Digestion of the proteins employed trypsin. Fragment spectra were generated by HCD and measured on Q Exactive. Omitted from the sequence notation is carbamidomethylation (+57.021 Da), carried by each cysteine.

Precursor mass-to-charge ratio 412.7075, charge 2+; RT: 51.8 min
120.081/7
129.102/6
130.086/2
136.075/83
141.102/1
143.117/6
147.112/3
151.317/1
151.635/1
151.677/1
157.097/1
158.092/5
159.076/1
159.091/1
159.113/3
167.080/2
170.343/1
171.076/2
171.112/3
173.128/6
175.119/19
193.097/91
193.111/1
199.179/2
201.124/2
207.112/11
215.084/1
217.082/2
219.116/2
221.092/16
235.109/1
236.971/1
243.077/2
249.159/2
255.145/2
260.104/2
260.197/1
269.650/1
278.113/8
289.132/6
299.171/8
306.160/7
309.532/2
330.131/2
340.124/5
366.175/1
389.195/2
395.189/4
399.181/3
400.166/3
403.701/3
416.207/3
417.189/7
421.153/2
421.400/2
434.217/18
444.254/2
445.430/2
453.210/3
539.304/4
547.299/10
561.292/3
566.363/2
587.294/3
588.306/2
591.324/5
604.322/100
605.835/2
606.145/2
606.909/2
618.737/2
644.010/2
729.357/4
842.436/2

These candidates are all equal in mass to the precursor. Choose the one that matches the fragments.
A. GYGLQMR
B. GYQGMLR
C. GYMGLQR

GYGLQMR, labeled A.

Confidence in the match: high, 99%
Matched peaks: Y immonium 136.075, GL-CO internal 143.117, y1-NH3 158.092, GL internal 171.112, y1 175.119, a2 193.097, b2 221.092, b3-H2O 260.104, b3 278.113, y2-NH3 289.132, GLQ internal 299.171, y2 306.160, precursor-H2O++ 403.701, y3-H2O 416.207, y3-NH3 417.189, y3 434.217, y4 547.299, y5-NH3 587.294, y5 604.322